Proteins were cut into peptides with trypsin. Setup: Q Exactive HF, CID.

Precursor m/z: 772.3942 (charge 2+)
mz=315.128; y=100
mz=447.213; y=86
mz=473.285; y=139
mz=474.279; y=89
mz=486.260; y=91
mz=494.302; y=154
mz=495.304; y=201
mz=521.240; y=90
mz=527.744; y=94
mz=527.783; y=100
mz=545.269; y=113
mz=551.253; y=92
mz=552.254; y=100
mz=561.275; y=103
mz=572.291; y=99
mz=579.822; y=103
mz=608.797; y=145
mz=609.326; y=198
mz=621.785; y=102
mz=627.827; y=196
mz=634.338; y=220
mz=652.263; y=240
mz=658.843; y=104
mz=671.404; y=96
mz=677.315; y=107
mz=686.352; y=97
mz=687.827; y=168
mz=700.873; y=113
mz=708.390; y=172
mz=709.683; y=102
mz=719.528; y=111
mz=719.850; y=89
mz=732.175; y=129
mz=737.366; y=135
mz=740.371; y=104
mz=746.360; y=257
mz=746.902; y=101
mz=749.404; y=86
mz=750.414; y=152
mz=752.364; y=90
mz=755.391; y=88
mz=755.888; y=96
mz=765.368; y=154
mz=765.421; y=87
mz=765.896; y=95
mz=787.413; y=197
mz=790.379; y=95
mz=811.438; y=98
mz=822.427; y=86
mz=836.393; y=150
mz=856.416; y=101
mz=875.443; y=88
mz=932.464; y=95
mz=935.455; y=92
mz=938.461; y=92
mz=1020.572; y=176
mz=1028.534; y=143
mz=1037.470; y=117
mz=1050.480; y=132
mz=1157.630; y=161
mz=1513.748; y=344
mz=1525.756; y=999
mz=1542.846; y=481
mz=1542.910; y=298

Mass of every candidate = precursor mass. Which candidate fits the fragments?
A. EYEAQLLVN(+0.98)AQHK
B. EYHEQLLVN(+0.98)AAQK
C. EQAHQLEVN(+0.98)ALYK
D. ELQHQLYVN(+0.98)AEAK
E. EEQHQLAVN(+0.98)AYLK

Option E: EEQHQLAVN(+0.98)AYLK.

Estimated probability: 0.98
Peaks accounted for:
y4	494.30
b10-H2O^2+	552.25
b10^2+	561.28
y5	609.33
b5	652.26
y6	708.39
b7	836.39
b8	935.46
y9	1020.57
b9	1050.48
y10	1157.63